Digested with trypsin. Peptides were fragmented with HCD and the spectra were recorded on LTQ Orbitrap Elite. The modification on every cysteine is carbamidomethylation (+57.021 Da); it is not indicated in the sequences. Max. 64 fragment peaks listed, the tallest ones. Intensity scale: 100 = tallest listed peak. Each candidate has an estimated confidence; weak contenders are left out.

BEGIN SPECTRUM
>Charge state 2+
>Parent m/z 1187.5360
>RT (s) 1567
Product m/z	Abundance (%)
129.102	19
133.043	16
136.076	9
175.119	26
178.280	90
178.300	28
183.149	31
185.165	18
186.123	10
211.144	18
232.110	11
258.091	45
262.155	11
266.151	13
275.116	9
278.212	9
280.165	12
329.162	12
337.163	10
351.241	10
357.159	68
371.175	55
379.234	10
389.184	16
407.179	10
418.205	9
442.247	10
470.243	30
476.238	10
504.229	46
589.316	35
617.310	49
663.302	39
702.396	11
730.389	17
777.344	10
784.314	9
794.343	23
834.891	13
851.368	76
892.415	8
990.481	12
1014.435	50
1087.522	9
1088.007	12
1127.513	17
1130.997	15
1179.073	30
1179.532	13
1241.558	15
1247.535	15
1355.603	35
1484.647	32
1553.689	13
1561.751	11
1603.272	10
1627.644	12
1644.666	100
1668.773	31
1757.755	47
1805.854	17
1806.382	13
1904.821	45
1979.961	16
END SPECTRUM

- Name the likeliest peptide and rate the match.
  LPCVFICENNLYGMGTSNER
ID confidence: 99%

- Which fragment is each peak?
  {"y14": 1644.666, "y8": 851.368, "internal PCV": 357.159, "b3": 371.175, "y9": 1014.435, "b5": 617.310, "y15": 1757.755, "internal PCVF": 504.229, "internal PC": 258.091, "y16": 1904.821, "y6": 663.302, "y12": 1355.603, "a5": 589.316, "y13": 1484.647, "a2": 183.149, "b4": 470.243, "y1": 175.119, "y7": 794.343, "b2": 211.144, "b6": 730.389, "y10": 1127.513, "imm. C(cam)": 133.043, "y11": 1241.558, "y19++": 1130.997, "y14-NH3": 1627.644, "a6": 702.396, "a4": 442.247, "internal PCVFIC": 777.344, "imm. Y": 136.076, "y3": 418.205}

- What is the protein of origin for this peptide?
  Pyruvate dehydrogenase E1 component subunit alpha, testis-specific form, mitochondrial (Pdha2, P35487), residues 217 to 236.